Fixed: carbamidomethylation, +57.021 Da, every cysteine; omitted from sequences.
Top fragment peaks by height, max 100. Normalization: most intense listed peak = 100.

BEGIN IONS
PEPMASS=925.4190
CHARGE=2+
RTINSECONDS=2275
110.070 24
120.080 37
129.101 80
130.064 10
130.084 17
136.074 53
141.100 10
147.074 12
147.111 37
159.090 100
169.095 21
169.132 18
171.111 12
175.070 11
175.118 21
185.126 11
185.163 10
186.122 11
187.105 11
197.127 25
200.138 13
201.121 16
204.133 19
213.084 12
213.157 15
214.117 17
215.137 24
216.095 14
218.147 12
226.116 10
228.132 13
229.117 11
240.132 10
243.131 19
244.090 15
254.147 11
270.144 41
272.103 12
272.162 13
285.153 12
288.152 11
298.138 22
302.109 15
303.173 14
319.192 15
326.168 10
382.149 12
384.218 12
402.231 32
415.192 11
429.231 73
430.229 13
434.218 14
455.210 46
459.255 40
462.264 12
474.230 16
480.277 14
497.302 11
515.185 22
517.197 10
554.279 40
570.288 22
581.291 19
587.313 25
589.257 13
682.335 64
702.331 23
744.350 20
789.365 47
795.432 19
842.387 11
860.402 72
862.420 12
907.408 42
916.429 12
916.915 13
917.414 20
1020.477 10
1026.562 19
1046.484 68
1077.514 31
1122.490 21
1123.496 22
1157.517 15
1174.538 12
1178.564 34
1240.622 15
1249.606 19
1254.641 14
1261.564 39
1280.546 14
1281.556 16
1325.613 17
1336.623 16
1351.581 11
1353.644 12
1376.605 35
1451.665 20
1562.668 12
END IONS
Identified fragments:
147.11: y1 +K
204.13: y2 +G
402.23: y4 +PT
459.26: y5 +G
587.31: y6 +Q
702.33: y7 +D
789.37: y8 +S
860.40: y9 +A
1046.48: y10 +W
1174.54: y11 +Q
1261.56: y12 +S
1376.61: y13 +D
1562.67: y14 +W
175.07: b2 +SS
288.15: b3 +L
474.23: b4 +W
589.26: b5 +D
129.10: y1-H2O
130.08: y1-NH3
186.12: y2-H2O
187.11: y2-NH3
384.22: y4-H2O
570.29: y6-NH3
842.39: y9-H2O
1157.52: y11-NH3
270.14: b3-H2O
147.07: a2
916.92: prec-NH3²⁺
415.19: int(LWD)
517.20: int(WDSQ)
159.09: W immonium
917.41: prec-NH3²⁺ isotope
Interpretation: SSLWDSQWASDQGPTGK, 99%
Intensity explained: 41%
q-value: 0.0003
Precursor neutral mass: 1848.823 Da
Order not shown by the fragments: P14-T15

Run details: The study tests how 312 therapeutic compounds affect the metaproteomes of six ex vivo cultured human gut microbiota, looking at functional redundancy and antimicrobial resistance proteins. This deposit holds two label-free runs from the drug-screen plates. Sample details: organism: human gut metagenome; material: feces (ex vivo cultured gut microbiota). For digestion, trypsin was used. MS/MS on Orbitrap Exploris 480, fragmentation by HCD.